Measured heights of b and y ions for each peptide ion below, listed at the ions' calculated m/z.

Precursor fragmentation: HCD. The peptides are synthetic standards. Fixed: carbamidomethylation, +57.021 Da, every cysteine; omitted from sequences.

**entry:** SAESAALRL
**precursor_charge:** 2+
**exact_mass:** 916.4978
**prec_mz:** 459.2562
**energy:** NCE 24
M/Z	intensity	label
132.102	4	y1
159.076	68	b2
236.666	1	y4++
272.184	3	y5++
288.119	30	b3
288.203	20	y2
315.700	1	y6++
375.151	9	b4
380.222	14	y7++
393.709	8	b8++
401.287	25	y3
415.740	3	y8++
446.188	6	b5
472.324	49	y4
517.225	4	b6
543.361	41	y5
630.393	100	y6
759.436	82	y7
786.410	3	b8
830.473	3	y8

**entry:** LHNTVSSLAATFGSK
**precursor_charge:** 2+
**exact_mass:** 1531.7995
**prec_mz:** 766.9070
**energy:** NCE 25
M/Z	intensity	label
147.113	2	y1
234.145	3	y2
251.150	94	b2
291.166	8	y3
365.193	21	b3
438.235	9	y4
466.241	17	b4
539.282	9	y5
548.293	1	b11++
565.309	25	b5
610.320	9	y6
652.341	5	b6
681.357	10	y7
693.854	1	b14++
710.365	63	y14++
739.373	3	b7
794.441	7	y8
852.457	4	b8
881.473	12	y9
923.495	7	b9
968.505	65	y10
994.532	6	b10
1067.573	23	y11
1095.579	3	b11
1168.621	28	y12
1242.648	1	b12
1282.664	100	y13
1299.669	1	b13
1386.701	1	b14

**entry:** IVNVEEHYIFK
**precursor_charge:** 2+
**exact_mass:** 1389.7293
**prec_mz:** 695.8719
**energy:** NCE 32
M/Z	intensity	label
147.113	38	y1
213.160	78	b2
294.181	48	y2
327.203	68	b3
407.265	15	y3
426.271	7	b4
483.240	4	y7++
532.774	13	y8++
570.329	29	y4
589.796	43	y9++
639.330	20	y10++
684.356	3	b6
707.388	36	y5
821.415	12	b7
836.430	32	y6
965.473	82	y7
984.479	25	b8
1064.541	39	y8
1097.563	8	b9
1178.584	100	y9
1244.631	5	b10
1277.652	14	y10

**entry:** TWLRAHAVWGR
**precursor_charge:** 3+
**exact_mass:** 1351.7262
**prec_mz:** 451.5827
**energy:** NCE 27
M/Z	intensity	label
175.119	3	y1
232.140	4	y2
259.148	2	y4++
279.163	1	b4++
288.134	13	b2
294.666	1	y5++
314.682	1	b5++
363.196	3	y6++
383.211	29	b6++
398.714	1	y7++
418.220	34	y3
418.730	28	b7++
468.264	9	b8++
476.765	8	y8++
517.288	22	y4
533.307	100	y9++
557.319	1	b4
561.304	1	b9++
588.325	20	y5
589.815	1	b10++
626.346	23	y10++
628.357	3	b5
725.384	1	y6
765.415	5	b6
796.421	1	y7
836.453	1	b7
935.521	1	b8

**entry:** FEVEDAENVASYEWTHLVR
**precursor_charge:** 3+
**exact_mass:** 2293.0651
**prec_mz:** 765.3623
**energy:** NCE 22
M/Z	intensity	label
175.119	4	y1
277.118	63	b2
376.187	16	b3
505.229	6	b4
524.330	2	y4
620.256	2	b5
625.378	3	y5
631.320	8	y10++
737.875	11	y12++
802.397	12	y13++
837.915	13	y14++
895.429	35	y15++
940.500	4	y7
959.950	56	y16++
1009.484	100	y17++
1074.006	7	y18++

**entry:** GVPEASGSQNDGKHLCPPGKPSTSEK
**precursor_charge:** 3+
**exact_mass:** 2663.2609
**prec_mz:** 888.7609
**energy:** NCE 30
M/Z	intensity	label
157.097	11	b2
454.230	8	b5
514.275	43	y10++
648.320	34	y6
811.920	31	y15++
930.489	11	y9
1027.542	100	y10
1034.000	14	y19++
1062.511	31	y20++
1106.027	55	y21++
1141.545	55	y22++
1187.573	36	y11
1254.593	27	y24++

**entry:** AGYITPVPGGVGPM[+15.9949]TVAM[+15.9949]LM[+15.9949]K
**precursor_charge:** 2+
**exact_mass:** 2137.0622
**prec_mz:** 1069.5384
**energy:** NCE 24
M/Z	intensity	label
292.129	17	b3
294.148	4	y2
405.213	10	b4
407.232	6	y3
506.261	39	b5
554.268	5	y4
603.314	8	b6
625.305	10	y5
702.382	58	b7
718.851	70	y14++
768.385	3	y15++
799.435	3	b8
816.912	77	y16++
825.421	3	y7
867.435	44	y17++
913.478	3	b10
923.977	4	y18++
1005.509	5	y19++
1012.546	11	b11
1126.531	19	y10
1225.599	4	y11
1282.620	3	y12
1339.642	4	y13
1436.695	100	y14
1513.772	3	b16
1632.816	41	y16
1733.863	6	y17

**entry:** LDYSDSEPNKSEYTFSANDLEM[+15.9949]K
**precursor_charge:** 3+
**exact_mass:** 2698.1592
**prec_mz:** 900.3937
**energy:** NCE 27
M/Z	intensity	label
147.113	7	y1
212.099	5	y3++
229.118	37	b2
294.148	26	y2
392.182	13	b3
423.191	14	y3
462.211	4	y8++
479.214	6	b4
535.745	9	y9++
536.275	12	y4
586.269	4	y10++
594.241	9	b5
651.302	11	y5
681.273	8	b6
683.294	7	b12++
764.826	7	b13++
765.345	42	y6
810.315	16	b7
815.349	11	b14++
836.382	37	y7
888.884	5	b15++
923.414	100	y8
945.433	54	y16++
1053.470	16	y18++
1070.482	54	y9
1110.984	16	y19++
1154.500	28	y20++
1171.530	33	y10
1236.031	20	y21++
1236.538	30	b11
1293.545	10	y22++
1334.593	13	y11
1365.580	28	b12
1463.636	4	y12
1528.644	10	b13

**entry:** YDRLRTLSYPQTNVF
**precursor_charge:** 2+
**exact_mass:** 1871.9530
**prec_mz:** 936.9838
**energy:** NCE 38
M/Z	intensity	label
166.086	19	y1
265.155	18	y2
435.199	28	b3
503.277	18	b8++
548.283	4	b4
584.809	22	b9++
633.336	29	b10++
697.365	69	b11++
704.384	9	b5
705.357	19	y6
747.889	25	b12++
797.939	38	y13++
804.910	100	b13++
854.444	11	b14++
855.452	5	y14++
918.516	5	b7
1005.548	8	b8
1168.611	10	b9

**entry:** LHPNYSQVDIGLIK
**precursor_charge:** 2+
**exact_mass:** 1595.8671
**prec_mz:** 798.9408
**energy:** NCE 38
M/Z	intensity	label
147.113	21	y1
251.150	100	b2
260.197	17	y2
348.203	2	b3
373.281	3	y3
430.302	16	y4
527.751	2	b9++
543.386	17	y5
658.413	9	y6
757.482	5	y7
840.400	3	b7
885.540	2	y8
972.572	6	y9
1054.495	4	b9
1135.636	5	y10
1224.601	4	b11
1249.679	4	y11
1346.731	9	y12